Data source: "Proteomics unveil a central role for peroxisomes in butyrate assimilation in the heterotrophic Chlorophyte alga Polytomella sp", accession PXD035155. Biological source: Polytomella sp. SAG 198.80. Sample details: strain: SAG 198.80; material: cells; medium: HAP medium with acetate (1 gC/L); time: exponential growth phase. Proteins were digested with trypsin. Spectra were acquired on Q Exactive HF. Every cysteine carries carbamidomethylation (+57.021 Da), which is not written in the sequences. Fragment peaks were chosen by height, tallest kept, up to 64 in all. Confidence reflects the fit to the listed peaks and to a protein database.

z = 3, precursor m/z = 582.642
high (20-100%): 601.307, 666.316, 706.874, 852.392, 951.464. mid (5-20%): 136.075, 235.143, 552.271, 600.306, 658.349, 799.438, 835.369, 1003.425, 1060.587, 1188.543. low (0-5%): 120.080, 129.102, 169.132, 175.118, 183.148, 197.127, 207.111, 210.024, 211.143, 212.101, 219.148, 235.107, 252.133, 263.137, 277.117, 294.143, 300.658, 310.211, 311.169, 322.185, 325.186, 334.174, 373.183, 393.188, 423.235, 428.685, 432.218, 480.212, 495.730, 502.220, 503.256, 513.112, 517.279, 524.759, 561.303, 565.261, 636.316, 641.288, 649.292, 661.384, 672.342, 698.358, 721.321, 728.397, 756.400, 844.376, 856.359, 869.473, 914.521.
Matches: {"AYVPIVLEQTDRGER": "99%"}
Mods: none; Theoretical neutral mass: 1744.9108 Da; Measured neutral mass: 1744.904 Da; Residues whose order the peaks leave open: A1-Y2, I5-V6, E8-D11, R12-E14
Fragment matches: 136.08 imm(Y), 175.12 y1, 207.11 a2, 235.11 b2, 310.21 internal VPI, 334.17 b3, 373.18 internal TDR, 495.73 y8 2+, 517.28 y4, 552.27 y9 2+, 658.35 y11 2+, 698.36 y12-NH3 2+, 706.87 y12 2+, 756.40 y13 2+, 844.38 y7-NH3